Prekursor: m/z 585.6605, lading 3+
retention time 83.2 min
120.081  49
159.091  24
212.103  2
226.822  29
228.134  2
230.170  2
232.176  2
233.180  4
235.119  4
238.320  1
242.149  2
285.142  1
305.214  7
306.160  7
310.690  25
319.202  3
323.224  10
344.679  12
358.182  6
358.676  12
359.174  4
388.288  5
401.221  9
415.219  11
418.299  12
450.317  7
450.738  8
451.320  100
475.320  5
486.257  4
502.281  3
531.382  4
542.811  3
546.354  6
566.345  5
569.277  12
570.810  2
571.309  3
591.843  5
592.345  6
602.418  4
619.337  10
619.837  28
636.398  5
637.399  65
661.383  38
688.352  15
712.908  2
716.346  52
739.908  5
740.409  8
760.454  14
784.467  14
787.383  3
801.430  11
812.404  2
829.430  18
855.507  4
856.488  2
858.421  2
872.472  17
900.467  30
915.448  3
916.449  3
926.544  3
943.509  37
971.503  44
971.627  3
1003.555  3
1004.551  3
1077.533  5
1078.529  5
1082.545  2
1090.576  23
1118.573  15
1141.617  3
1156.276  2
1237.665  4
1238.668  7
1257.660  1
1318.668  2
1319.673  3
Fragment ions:
- 451.320: y1 +K(tmtpro)
- 637.399: y2 +W
- 319.202: y2++
- 784.467: y3 +F
- 855.507: y4 +A
- 926.544: y5 +A
- 358.182: b3 +NSR
- 569.277: b5 +PN
- 285.142: b5++
- 716.346: b6 +F
- 358.676: b6++
- 829.430: b7 +L
- 415.219: b7++
- 900.467: b8 +A
- 450.738: b8++
- 971.503: b9 +A
- 486.257: b9++
- 1118.573: b10 +F
- 310.690: y2-NH3++
- 812.404: b7-NH3
- 688.352: a6
- 801.430: a7
- 872.472: a8
- 943.509: a9
- 1090.576: a10
- 212.103: internal PN
- 359.174: internal PNF
- 120.081: imm F
- 159.091: imm W
- 305.214: tag ion
Rank 1: NSRPNFLAAFWK(tmtpro)
Estimated probability: 0.99
Modified residues: a TMTpro tag on K12 | Formula: C77[13C]7H124N20[15N]2O19 | Theoretical neutral mass: 1753.9589 Da | Precursor error: +0.5 ppm | Explained intensity: 66% | Cleavages seen: 8 of 11 | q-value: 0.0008 | Protein: Superoxide dismutase (B9G79_07175, A0A1Z3N7C8) | Protein positions: 169-180 | Species: Bdellovibrio bacteriovorus | Observed mass: 1753.960 Da | Order not shown by the fragments: N1-R3, P4-N5

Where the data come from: Proteins were proteolysed with trypsin. The instrument was Orbitrap Fusion Lumos.